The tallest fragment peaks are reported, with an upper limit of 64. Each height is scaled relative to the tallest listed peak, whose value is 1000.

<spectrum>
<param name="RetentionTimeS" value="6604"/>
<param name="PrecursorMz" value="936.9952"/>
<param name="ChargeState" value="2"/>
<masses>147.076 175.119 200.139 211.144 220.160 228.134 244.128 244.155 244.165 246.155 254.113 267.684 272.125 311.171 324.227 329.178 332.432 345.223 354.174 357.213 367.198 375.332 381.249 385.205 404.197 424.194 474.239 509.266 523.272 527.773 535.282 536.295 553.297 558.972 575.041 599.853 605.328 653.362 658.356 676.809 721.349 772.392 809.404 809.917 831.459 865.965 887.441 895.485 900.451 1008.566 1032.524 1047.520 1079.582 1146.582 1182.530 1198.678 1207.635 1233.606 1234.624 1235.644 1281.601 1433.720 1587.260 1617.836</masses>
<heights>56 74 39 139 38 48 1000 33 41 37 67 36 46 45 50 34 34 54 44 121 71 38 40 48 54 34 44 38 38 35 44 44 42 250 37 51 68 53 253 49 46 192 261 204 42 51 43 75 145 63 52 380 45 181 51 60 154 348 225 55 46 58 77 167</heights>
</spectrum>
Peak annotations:
| m/z | ion |
|---|---|
| 175.119 | y1 |
| 246.155 | y2 |
| 345.223 | y3 |
| 658.356 | y6 |
| 772.392 | y7 |
| 900.451 | y8 |
| 1047.520 | y9 |
| 1146.582 | y10 |
| 1233.606 | y11 |
| 1433.720 | y13 |
| 1617.836 | y15 |
| 809.404 | y15^2 |
| 865.965 | y16^2 |
| 509.266 | b5-H2O |
| 254.113 | internal PSS-H2O |
| 272.125 | internal PSS |
| 385.205 | internal LPSS |
Match: (+43.01)-VLPSSLSVFQNPTDVAR (confidence 0.99)
Modifications: carbamylation on the N-terminus
Chemical formula: C82H133N23O27
Mass error: +0.9 ppm
Bonds covered: 12 of 16
Organism: Homo sapiens
Observed mass: 1871.976 Da
Stretches of unproven order: P3-S4, S5-L6, P12-D14

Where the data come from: Source organism: Homo sapiens. Conditions of this sample: strain: NB4; material: cells; medium: RPMI-1640; method: label-free nanoLC-MS/MS, Q Exactive, Top10 HCD. The fragments were produced by HCD.